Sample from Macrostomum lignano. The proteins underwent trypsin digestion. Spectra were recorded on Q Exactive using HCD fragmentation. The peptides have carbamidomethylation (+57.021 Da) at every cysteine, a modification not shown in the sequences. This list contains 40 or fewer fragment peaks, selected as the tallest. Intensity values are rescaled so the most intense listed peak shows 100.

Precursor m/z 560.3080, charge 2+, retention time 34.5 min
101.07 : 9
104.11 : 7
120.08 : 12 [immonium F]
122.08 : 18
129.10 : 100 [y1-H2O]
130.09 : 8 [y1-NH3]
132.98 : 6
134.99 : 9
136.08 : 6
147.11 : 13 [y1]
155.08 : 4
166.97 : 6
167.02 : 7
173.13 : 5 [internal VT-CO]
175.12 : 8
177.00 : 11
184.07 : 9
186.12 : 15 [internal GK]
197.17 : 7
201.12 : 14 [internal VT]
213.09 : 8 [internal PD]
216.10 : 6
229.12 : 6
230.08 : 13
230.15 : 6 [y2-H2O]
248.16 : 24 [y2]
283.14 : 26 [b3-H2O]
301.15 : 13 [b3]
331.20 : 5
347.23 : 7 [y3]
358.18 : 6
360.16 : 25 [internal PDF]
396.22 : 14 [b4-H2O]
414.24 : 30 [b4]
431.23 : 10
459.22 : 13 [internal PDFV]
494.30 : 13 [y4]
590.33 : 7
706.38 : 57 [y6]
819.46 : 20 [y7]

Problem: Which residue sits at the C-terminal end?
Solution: The residue is lysine (K).

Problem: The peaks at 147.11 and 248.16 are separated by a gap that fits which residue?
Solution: Measured gap 101.05 versus residue mass 101.05: a match to threonine (T).

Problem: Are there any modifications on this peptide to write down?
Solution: No modifications to list.

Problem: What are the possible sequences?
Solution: {"DGKLPDFVTK": "99%"}

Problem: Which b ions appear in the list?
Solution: b3 and b4.

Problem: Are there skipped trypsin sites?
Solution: Yes, 1: after K3.